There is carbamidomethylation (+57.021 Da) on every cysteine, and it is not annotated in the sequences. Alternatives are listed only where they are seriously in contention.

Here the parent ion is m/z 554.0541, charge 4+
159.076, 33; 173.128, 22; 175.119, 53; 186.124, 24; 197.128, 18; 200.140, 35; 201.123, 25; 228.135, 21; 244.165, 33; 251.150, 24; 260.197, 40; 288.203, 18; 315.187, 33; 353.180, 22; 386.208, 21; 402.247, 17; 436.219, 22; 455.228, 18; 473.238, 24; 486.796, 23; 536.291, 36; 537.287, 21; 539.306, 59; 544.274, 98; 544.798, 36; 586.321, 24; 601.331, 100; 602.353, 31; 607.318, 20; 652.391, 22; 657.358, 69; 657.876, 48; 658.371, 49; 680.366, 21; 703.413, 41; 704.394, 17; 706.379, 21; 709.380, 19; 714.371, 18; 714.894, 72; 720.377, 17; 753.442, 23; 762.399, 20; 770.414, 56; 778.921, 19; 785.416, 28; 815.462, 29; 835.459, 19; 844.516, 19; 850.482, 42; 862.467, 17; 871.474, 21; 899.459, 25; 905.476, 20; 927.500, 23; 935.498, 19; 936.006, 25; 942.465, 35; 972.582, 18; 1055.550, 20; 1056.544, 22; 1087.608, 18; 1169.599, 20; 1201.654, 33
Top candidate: no reliable match
Neutral mass: 2212.187 Da

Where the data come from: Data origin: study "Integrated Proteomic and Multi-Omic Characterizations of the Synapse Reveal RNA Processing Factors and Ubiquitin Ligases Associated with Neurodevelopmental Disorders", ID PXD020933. Species listed for the study: Homo sapiens and Mus musculus. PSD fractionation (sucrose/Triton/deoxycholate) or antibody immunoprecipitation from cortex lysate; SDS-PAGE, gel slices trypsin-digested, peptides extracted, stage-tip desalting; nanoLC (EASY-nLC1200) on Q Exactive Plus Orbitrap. Sample details: strain: hiPSC-derived induced neurons; material: induced neurons; time: 3 weeks; extract: postsynaptic density fraction. The peptides result from digestion with trypsin. The data were collected using HCD fragmentation.